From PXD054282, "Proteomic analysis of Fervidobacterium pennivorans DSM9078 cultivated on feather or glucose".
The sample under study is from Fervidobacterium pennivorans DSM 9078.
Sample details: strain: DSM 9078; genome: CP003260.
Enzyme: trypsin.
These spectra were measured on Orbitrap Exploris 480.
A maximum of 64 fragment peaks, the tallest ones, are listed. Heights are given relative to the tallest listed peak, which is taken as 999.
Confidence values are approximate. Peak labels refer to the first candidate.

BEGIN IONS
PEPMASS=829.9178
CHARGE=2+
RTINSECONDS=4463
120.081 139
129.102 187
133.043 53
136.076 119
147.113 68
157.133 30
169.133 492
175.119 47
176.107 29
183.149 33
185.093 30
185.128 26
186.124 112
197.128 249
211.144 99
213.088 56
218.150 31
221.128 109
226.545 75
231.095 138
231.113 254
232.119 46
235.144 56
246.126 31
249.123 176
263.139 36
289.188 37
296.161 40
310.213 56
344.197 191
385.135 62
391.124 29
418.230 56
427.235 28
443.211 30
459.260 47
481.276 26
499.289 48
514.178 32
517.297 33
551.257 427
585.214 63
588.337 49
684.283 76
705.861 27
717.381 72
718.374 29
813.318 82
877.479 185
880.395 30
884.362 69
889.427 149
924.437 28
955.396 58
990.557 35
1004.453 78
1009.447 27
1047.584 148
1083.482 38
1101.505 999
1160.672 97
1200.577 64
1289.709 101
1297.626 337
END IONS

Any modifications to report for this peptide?
No.

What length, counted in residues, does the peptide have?
Residues: 16.

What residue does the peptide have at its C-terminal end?
K (lysine).

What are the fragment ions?
147.113  y1 +K
218.150  y2 +A
289.188  y3 +A
418.230  y4 +E
517.297  y5 +V
588.337  y6 +A
717.381  y7 +E
889.427  y9 +GD
1004.453  y10 +D
1101.505  y11 +P
551.257  y11^2
1200.577  y12 +V
1297.626  y13 +P
705.861  y14^2 +L
249.123  b2 +FT
459.260  b4 +LP
129.102  y1-H2O
499.289  y5-H2O
231.113  b2-H2O
344.197  b3-H2O
221.128  a2
169.133  int(PV-CO)
183.149  int(LP-CO)
185.093  int(PD-CO)
197.128  int(PV)
211.144  int(LP)
213.088  int(PD)
310.213  int(LPV)
385.135  int(PDGD)
514.178  int(PDGDE)
585.214  int(PDGDEA)
120.081  immonium F

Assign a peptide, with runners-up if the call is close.
- FTLPVPDGDEAVEAAK | firm, 99%

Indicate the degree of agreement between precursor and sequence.
m/z calculated: 829.9172. Resulting error: +0.7 ppm.

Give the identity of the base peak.
The peak at m/z 1101.505 comes from y11, that is, the last 11 residues (PDGDEAVEAAK), charge 1+.